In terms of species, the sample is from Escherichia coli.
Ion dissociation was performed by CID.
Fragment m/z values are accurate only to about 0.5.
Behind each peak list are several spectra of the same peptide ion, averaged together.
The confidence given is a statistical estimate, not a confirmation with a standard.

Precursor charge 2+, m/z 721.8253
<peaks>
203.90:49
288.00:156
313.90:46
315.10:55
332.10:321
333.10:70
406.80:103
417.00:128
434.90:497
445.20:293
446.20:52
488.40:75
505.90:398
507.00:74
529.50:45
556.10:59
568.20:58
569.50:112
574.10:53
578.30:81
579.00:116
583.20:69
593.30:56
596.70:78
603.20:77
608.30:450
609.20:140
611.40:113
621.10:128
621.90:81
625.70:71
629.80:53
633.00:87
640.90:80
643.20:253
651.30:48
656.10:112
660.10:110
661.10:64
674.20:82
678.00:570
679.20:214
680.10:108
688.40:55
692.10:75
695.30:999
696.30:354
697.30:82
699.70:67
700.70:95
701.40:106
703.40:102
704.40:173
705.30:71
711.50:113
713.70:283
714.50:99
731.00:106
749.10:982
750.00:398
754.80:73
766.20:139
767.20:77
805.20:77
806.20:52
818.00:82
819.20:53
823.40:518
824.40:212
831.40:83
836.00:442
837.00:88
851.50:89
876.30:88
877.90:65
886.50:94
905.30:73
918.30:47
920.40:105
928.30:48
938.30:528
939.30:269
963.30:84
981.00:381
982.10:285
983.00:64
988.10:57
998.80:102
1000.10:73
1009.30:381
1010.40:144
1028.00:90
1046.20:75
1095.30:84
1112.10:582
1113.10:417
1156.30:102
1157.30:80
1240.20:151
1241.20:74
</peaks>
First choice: [Acetyl]-DEFADGASYLQGK - near certain, 99%
Modifications: acetylation on the N-terminus
Explained intensity: 33%
Order not shown by the fragments: Q11-K13
Ion assignments:
332.10,y3 +QGK
445.20,y4 +L
608.30,y5 +Y
695.30,y6 +S
766.20,y7 +A
823.40,y8 +G
938.30,y9 +D
1009.30,y10 +A
579.00,y11++ +F
643.20,y12++ +E
315.10,y3-NH3
920.40,y9-H2O
446.20,y4 M+1
609.20,y5 M+1
696.30,y6 M+1
767.20,y7 M+1
824.40,y8 M+1
939.30,y9 M+1
1010.40,y10 M+1